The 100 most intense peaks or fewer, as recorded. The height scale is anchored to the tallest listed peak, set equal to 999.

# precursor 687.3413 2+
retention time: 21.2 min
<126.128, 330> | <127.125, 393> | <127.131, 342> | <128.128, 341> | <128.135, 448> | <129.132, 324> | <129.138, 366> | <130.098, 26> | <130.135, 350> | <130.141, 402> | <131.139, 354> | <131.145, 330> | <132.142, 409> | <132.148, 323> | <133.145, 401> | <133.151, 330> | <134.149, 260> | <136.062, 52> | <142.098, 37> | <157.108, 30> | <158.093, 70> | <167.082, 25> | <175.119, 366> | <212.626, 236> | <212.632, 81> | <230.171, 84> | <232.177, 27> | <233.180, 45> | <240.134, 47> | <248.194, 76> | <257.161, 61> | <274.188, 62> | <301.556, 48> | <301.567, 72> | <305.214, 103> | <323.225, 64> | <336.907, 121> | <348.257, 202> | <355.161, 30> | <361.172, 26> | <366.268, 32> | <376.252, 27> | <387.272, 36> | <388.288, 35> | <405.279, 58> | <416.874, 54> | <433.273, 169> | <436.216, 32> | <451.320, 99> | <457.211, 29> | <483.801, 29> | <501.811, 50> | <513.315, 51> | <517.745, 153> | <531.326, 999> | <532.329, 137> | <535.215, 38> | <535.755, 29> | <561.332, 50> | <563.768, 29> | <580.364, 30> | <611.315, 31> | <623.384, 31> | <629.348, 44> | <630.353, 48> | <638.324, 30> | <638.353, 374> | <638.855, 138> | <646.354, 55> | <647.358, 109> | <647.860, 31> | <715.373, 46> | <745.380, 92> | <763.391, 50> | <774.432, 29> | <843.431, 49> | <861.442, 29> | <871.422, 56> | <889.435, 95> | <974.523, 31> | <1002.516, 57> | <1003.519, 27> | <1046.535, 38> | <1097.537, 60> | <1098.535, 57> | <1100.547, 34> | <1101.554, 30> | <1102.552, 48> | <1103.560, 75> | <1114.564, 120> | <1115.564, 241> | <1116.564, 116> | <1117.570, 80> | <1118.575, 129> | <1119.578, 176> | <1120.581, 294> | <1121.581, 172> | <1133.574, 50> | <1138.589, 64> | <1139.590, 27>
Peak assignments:
126.128 → reporter ion
127.125 → reporter ion
127.131 → reporter ion
128.128 → reporter ion
128.135 → reporter ion
129.132 → reporter ion
129.138 → reporter ion
130.135 → reporter ion
130.141 → reporter ion
131.139 → reporter ion
131.145 → reporter ion
132.142 → reporter ion
132.148 → reporter ion
133.145 → reporter ion
133.151 → reporter ion
134.149 → reporter ion
157.108 → y1-H2O
158.093 → y1-NH3
175.119 → y1
257.161 → y2-NH3
274.188 → y2
305.214 → whole tag
387.272 → y3
405.279 → a1
433.273 → b1
513.315 → y5-H2O
531.326 → y5
532.329 → y5 isotope
561.332 → b2
630.353 → b3-H3PO4
638.353 → precursor-H3PO4²⁺
638.855 → precursor-H3PO4²⁺ isotope
646.354 → y6
715.373 → y7-H3PO4
745.380 → b4-H3PO4
843.431 → y8-H3PO4
889.435 → b6-H3PO4
1002.516 → b7-H3PO4
1003.519 → b7-H3PO4 isotope
Suggested sequence: (+304.21)-QQS(+79.97)DGSLVR
Match probability: 99%
Modified residues: a TMTpro tag on the N-terminus and phosphorylation on S3
Elemental formula: C47[13C]7H94N15[15N]2O22P
Theoretical neutral mass: 1372.6672 Da
Mass error: +0.6 ppm
Share of listed intensity explained: 68%
Backbone bonds with an ion: 7 of 8
Organism: Mus musculus
Order taken from the database: G5-S6

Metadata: Sample source (organism): Mus musculus. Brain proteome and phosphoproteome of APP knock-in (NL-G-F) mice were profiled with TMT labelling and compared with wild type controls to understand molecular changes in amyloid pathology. Sample details: material: brain. The proteins underwent trypsin digestion. MS2 spectra: HCD, acquired on Q Exactive HF.